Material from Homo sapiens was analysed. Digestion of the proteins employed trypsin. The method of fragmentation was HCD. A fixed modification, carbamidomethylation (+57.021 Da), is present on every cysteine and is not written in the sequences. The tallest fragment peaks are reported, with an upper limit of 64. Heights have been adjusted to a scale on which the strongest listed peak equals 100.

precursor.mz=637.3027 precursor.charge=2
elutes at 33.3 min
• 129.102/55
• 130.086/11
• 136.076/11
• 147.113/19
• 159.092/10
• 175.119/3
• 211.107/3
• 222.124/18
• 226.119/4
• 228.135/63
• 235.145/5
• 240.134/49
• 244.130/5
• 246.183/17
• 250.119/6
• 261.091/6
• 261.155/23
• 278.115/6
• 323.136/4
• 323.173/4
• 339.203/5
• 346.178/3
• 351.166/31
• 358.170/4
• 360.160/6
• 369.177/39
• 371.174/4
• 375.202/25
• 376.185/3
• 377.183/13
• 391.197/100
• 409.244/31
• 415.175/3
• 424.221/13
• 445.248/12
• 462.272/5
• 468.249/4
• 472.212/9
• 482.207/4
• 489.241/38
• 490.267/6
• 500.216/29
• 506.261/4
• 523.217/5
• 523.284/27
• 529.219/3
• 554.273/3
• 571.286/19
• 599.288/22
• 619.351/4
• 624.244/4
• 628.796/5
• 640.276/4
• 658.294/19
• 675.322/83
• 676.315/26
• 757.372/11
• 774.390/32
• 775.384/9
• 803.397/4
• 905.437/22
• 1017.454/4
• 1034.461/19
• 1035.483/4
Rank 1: [Gln->pyro-Glu]-QKEMVWNNNK
Estimated confidence: near certain
Formula: C55H84N16O17S; Monoisotopic mass: 1272.5921 Da; Explained intensity: 58%; Source protein: Cilia- and flagella-associated protein 45 (CFAP45, Q9UL16); Observed mass: 1272.591 Da
Peak identities:
147.11 → y(1)
261.16 → y(2)
375.20 → y(3)
489.24 → y(4)
675.32 → y(5)
774.39 → y(6)
905.44 → y(7)
1034.46 → y(8)
240.13 → b(2)
369.18 → b(3)
500.22 → b(4)
599.29 → b(5)
129.10 → y(1)-H2O
130.09 → y(1)-NH3
244.13 → y(2)-NH3
358.17 → y(3)-NH3
472.21 → y(4)-NH3
658.29 → y(5)-NH3
757.37 → y(6)-NH3
1017.45 → y(8)-NH3
222.12 → b(2)-H2O
351.17 → b(3)-H2O
482.21 → b(4)-H2O
628.80 → parent-NH3^2
261.09 → int EM
360.16 → int EMV
415.18 → int WNN
529.22 → int WNNN
159.09 → imm W